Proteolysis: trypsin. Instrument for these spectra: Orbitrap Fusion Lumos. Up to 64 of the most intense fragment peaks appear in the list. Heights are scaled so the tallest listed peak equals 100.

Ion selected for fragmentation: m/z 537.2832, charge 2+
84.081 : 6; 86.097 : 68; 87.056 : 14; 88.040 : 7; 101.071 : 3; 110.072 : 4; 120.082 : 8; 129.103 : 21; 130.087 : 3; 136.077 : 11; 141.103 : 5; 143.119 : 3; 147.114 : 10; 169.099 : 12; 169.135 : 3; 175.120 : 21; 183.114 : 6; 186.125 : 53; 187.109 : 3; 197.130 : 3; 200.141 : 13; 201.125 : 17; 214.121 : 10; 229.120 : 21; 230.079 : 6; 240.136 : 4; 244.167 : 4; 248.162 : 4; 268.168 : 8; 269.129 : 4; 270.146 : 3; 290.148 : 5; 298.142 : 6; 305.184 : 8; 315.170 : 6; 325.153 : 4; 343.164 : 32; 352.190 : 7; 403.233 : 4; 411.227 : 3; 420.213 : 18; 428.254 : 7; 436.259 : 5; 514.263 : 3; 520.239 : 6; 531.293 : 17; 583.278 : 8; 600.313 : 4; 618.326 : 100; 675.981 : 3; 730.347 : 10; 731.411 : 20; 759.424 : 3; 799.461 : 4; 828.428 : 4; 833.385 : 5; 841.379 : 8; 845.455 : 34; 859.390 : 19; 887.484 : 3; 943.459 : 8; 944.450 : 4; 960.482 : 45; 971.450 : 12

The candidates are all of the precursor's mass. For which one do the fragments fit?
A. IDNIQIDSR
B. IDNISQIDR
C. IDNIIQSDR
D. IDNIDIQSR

IDNISQIDR, candidate B. b and y ions matched: 7 for A, 10 for B, 8 for C and 7 for D.

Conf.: 99%
Ion assignments:
immonium L/I: 86.097
immonium N: 87.056
immonium D: 88.040
immonium Q: 101.071
y1: 175.120
a2: 201.125
b2: 229.120
internal DN: 230.079
y2: 290.148
a3: 315.170
b3-H2O: 325.153
b3: 343.164
y3: 403.233
y4-NH3: 514.263
y4: 531.293
y5-H2O: 600.313
y5: 618.326
y6: 731.411
y7-NH3: 828.428
y7: 845.455
y8-NH3: 943.459
y8: 960.482